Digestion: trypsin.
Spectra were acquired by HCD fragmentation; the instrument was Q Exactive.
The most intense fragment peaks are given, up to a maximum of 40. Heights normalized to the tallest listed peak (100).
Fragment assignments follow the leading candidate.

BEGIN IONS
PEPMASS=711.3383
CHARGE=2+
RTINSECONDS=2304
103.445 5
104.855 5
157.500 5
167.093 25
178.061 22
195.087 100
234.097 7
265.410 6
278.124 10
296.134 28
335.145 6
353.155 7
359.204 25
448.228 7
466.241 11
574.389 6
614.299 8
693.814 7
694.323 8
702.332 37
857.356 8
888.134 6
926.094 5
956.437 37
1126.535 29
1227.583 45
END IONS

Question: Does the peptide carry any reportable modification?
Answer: Yes. Modification list: carbamidomethylation on C9.

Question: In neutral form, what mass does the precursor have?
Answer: 1420.662 Da, obtained as 2 × (m/z − 1.00728).

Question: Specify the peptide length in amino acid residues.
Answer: Its length is 13 residues.

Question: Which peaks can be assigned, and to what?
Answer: 359.204 is y3 +PSR, 857.356 is y7, 956.437 is y8 +V, 1126.535 is y10 +GI, 1227.583 is y11 +T, 614.299 is y11 2+, 195.087 is b2 +GH, 296.134 is b3 +T, 353.155 is b4 +G, 466.241 is b5 +I, 278.124 is b3-H2O, 335.145 is b4-H2O, 448.228 is b5-H2O, 167.093 is a2, 702.332 is p-H2O 2+

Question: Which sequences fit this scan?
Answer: GHTGIVNSC[Carbamidomethyl]HPSR (confident)

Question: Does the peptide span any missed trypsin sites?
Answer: Zero missed sites.